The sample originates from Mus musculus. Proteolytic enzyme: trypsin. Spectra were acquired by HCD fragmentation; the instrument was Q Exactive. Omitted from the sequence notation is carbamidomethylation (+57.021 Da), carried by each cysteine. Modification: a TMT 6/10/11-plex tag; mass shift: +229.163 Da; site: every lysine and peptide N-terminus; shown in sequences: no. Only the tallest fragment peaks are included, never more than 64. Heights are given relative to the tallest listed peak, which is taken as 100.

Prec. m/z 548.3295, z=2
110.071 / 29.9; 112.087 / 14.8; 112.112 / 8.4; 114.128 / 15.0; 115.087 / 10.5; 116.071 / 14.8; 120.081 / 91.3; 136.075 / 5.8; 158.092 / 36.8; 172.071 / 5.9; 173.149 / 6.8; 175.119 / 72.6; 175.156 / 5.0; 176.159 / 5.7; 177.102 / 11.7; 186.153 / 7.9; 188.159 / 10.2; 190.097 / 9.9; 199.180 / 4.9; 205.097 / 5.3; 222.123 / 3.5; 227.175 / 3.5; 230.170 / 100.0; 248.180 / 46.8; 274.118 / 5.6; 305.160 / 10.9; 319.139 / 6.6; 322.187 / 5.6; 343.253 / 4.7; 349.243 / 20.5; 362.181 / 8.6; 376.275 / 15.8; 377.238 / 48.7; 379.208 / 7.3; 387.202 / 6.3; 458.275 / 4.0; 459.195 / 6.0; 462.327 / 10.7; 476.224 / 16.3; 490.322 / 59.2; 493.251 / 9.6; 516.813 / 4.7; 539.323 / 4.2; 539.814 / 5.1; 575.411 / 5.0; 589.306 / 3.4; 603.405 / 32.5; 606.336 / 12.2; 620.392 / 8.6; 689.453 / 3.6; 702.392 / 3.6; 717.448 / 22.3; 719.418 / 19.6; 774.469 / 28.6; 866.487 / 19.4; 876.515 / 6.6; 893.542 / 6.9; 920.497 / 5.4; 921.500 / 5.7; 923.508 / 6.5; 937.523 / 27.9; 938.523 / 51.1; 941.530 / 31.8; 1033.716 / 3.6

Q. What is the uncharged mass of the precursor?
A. The neutral mass is 1094.644 Da, from (m/z − 1.00728) × 2.

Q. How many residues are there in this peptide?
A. Number of residues: 7.

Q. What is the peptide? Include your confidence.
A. FLLNGFR (secure)

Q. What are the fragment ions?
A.
y1	175.119
y2	322.187
y3	379.208
y4	493.251
y5	606.336
y6	719.418
b1	377.238
b2	490.322
b3	603.405
b4	717.448
b5	774.469
y1-NH3	158.092
y2-NH3	305.160
y3-NH3	362.181
y4-NH3	476.224
y5-NH3	589.306
y6-NH3	702.392
a1	349.243
a2	462.327
a3	575.411
a4	689.453
prec-H2O++	539.323
prec-NH3++	539.814
NG internal	172.071
GF-CO internal	177.102
LL-CO internal	199.180
GF internal	205.097
LL internal	227.175
NGF internal	319.139
imm. R-NH3	112.087
imm. F	120.081
whole tag	230.170

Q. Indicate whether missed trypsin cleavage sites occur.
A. No missed cleavages.

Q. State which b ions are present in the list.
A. b1, b2, b3, b4 and b5.

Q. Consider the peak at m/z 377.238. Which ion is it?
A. That peak, m/z 377.238, is b1: the first residue (F), charge 1+.

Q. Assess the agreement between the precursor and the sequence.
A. Calculation gives m/z 548.3293, hence an error of +0.4 ppm.